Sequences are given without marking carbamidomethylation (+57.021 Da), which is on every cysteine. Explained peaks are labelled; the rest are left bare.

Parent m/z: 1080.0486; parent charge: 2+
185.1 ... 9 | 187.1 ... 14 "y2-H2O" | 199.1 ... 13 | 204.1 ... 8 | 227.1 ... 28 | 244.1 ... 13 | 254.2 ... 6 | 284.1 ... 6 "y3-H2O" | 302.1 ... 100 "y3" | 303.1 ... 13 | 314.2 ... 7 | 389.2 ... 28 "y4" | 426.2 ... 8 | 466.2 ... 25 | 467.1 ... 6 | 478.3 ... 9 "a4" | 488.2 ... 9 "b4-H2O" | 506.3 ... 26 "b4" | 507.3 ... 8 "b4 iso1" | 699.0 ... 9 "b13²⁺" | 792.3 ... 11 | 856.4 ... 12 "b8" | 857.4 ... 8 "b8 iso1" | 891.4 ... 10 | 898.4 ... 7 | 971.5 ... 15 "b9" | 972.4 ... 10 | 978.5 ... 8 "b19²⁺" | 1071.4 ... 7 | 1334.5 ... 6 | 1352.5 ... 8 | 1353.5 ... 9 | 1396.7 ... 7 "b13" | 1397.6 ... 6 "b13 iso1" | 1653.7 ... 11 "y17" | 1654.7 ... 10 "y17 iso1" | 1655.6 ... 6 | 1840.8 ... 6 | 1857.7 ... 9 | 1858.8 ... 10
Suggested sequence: KYTLPPGVDPTQVSSSLSPEG
Confidence in the match: fairly confident, 90%
Formula: C95H151N23O34; Calculated mass: 2158.0794 Da; Share of listed intensity explained: 55%; Bonds covered: 7 of 20; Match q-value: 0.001; Source protein: Heat shock protein beta-1 (HSPB1, P04792); Neutral mass: 2158.083 Da

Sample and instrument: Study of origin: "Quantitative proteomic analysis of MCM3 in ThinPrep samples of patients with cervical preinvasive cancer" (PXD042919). The sample was sourced from Homo sapiens. The sample was digested using trypsin. Fragments were measured at unit resolution, so match them within 0.5 m/z.